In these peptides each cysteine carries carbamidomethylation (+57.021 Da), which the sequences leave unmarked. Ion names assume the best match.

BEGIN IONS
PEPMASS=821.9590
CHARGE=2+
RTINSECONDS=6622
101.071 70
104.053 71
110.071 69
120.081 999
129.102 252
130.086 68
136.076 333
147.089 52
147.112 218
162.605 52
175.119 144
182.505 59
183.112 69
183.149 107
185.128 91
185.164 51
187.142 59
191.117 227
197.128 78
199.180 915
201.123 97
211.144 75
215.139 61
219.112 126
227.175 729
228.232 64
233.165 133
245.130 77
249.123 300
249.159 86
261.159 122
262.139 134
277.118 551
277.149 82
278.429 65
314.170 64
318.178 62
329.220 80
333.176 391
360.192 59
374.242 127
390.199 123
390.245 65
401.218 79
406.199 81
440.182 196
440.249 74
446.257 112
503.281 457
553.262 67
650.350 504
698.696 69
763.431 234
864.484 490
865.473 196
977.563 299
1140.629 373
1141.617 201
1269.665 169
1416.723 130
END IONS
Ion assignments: {"y_1": 147.112, "y_2": 262.139, "y_3": 333.176, "y_4": 446.257, "y_6": 650.350, "y_7": 763.431, "y_8": 864.484, "y_9": 977.563, "y_11": 1269.665, "y_12": 1416.723, "b_2": 227.175, "b_3": 374.242, "b_4": 503.281, "b_9": 1140.629, "y_1-H2O": 129.102, "y_1-NH3": 130.086, "a_2": 199.180, "IA internal": 185.128, "LT-CO internal": 187.142, "LT-H2O internal": 197.128, "LT internal": 215.139, "LF-CO internal": 233.165, "FE-CO internal": 249.123, "LF internal": 261.159, "FE internal": 277.118, "LFG internal": 318.178, "LFE internal": 390.199, "FEY internal": 440.182, "LFEY internal": 553.262, "F immonium": 120.081, "Y immonium": 136.076}
Peptide: LLFEYLTLFGIADK, 99%
Elemental formula: C81H123N15O21; Theoretical neutral mass: 1641.9018 Da; Bonds covered: 12 of 13; Measured neutral mass: 1641.903 Da

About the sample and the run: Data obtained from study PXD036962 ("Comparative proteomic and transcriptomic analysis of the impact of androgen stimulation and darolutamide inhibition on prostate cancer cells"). Sample species: Homo sapiens. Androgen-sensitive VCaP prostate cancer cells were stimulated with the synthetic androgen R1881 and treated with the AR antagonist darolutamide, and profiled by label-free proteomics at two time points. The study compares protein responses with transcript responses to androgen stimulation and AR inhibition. Conditions of this sample: strain: VCaP; material: prostate cancer cell line. Digestion was done with trypsin. The mass spectrometer used was Q Exactive Plus, with HCD as the fragmentation method.